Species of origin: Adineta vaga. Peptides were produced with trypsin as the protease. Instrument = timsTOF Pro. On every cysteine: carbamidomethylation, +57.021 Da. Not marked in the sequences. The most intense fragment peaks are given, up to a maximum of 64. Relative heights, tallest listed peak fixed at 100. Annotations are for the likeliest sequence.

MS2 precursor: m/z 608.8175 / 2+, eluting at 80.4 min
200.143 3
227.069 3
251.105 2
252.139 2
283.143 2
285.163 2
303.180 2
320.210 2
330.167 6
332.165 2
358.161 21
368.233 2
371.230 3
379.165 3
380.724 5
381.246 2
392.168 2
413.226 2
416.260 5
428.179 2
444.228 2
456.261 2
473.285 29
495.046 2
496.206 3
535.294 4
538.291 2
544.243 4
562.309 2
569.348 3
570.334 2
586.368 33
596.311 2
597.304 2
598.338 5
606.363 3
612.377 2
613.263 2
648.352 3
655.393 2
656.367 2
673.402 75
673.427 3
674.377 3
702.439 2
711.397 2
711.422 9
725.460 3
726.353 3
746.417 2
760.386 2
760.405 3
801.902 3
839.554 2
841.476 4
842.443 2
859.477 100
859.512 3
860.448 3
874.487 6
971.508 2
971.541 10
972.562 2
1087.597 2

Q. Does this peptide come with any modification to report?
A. Yes, modified as follows: acetylation on the N-terminus.

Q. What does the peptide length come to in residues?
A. 10 amino acid residues.

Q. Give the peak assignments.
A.
303.180 → y2
416.260 → y3
473.285 → y4
586.368 → y5
673.402 → y6
859.477 → y7
972.562 → y8
1087.597 → y9
358.161 → b3
544.243 → b4
456.261 → y4-NH3
569.348 → y5-NH3
655.393 → y6-H2O
656.367 → y6-NH3
841.476 → y7-H2O
842.443 → y7-NH3
535.294 → y9-H2O++
227.069 → b2-H2O
613.263 → b5-H2O
726.353 → b6-H2O
330.167 → a3
371.230 → SLGI internal
444.228 → WSLG internal

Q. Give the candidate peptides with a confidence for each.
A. (ac)-SDIWSLGIQR
Reliability: very strong

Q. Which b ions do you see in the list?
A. b3 and b4.